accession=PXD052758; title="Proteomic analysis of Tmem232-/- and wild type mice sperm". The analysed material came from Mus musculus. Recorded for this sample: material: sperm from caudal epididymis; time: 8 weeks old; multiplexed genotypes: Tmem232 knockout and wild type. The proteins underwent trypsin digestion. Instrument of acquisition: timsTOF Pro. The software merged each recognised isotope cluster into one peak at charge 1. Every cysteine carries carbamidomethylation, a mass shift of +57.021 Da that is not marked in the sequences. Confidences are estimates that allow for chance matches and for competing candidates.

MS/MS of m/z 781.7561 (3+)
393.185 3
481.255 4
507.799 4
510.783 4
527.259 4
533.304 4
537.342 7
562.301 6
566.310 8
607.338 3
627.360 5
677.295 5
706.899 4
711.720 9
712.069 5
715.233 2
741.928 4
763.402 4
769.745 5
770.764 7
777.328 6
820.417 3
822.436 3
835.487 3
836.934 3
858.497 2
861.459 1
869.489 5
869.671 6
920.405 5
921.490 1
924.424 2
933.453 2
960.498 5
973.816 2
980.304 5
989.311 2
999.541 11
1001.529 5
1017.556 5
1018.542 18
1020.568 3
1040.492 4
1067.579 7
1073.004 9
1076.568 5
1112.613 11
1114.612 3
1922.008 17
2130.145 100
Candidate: NVPIIYEFVHIPTTWSSALR - fairly confident
Error: +1.8 ppm; Intensity explained: 45%; Bonds covered: 9 of 19; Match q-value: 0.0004; Source protein: Sodium/hydrogen exchanger 9B1 (Slc9b1, Q8C0X2); Location: 189-208; Taxon: Mus musculus; Order not shown by the fragments: N1-V2, P3-I4, E7-H10, T14-W15, S16-R20
Peak labels: 533.304 is y5, 537.342 is b5, 566.310 is y10++, 763.402 is int(PIIYEF), 820.417 is y7, 822.436 is y14++, 921.490 is y8, 960.498 is y16++, 1018.542 is y9, 1076.568 is b19-NH3++, 2130.145 is y18